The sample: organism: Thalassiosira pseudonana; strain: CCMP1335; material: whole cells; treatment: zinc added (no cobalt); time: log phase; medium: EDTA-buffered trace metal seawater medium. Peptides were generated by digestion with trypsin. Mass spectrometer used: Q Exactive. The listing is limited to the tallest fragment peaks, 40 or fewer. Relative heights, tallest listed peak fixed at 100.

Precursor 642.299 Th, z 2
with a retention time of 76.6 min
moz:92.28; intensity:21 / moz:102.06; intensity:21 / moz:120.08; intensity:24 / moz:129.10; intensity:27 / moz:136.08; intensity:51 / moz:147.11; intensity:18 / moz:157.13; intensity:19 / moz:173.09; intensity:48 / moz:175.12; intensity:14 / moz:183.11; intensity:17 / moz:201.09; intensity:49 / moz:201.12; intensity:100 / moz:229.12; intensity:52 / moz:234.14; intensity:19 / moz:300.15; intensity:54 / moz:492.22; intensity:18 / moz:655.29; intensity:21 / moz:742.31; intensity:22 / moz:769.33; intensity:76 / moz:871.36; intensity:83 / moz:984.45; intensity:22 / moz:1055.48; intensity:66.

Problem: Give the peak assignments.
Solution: y1 +K = 147.11, y2 +S = 234.14, y6 = 742.31, y7 +E = 871.36, y8 +I = 984.45, y9 +A = 1055.48, b2 +EV = 229.12, b3 +A = 300.15, y1-H2O = 129.10, a1 = 102.06, a2 = 201.12, immonium F = 120.08

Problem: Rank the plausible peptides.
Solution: EVAIEC(cam)NSFSK, confident, 99%

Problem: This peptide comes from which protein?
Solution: Aspartate aminotransferase (THAPSDRAFT_31394, B8BT02, Thalassiosira pseudonana), residues 242 to 252 (not unique: other genes encoding it, 1).

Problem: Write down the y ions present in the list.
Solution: y1, y2, y6, y7, y8 and y9.